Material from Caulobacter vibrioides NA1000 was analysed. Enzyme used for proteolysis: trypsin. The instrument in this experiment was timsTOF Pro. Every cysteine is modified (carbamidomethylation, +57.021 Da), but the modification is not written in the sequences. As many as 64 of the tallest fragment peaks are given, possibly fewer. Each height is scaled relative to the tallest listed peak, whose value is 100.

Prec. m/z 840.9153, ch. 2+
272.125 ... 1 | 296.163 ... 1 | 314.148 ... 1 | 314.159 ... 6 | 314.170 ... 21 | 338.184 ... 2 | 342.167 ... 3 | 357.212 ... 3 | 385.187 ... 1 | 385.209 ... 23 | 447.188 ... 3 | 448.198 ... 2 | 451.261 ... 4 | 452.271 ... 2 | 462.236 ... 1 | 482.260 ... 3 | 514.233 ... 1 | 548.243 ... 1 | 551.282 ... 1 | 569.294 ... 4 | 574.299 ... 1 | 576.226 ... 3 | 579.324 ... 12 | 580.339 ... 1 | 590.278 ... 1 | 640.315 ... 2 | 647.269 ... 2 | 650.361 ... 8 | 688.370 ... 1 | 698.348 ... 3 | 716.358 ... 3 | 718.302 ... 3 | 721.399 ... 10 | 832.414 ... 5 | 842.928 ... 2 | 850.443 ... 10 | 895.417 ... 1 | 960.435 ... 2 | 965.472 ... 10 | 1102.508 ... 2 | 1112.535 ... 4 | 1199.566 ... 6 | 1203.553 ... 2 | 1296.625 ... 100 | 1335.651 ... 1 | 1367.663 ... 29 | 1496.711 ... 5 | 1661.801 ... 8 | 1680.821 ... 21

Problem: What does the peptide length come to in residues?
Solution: 16 residues in total.

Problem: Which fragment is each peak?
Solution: y2 = 338.18; y3 = 451.26; y5 = 579.32; y6 = 650.36; y7 = 721.40; y8 = 850.44; y9 = 965.47; y10 = 1112.54; y11 = 1199.57; y12 = 1296.63; y13 = 1367.66; y14 = 1496.71; b3 = 314.17; b4 = 385.21; b5 = 482.26; b6 = 569.29; b7 = 716.36; b9 = 960.44; b11 = 1102.51; b3-18 = 296.16; b6-18 = 551.28; b7-18 = 698.35; a4 = 357.21; a7 = 688.37; prec-17^2 = 832.41; prec = 1680.82; int EAA = 272.13; int PSFD = 447.19; int PSFDEA = 647.27

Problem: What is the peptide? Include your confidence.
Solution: {"ALEAPSFDEAAGALYR": "99%"}

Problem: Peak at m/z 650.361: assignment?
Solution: Ion: y6. m/z: 650.361. Corresponds to the last 6 residues (AGALYR), charge 1+.

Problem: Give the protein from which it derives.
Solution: Valine--tRNA ligase (valS, Q9A8N3), residues 647 to 662.

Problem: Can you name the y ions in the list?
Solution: y2, y3, y5, y6, y7, y8, y9, y10, y11, y12, y13 and y14.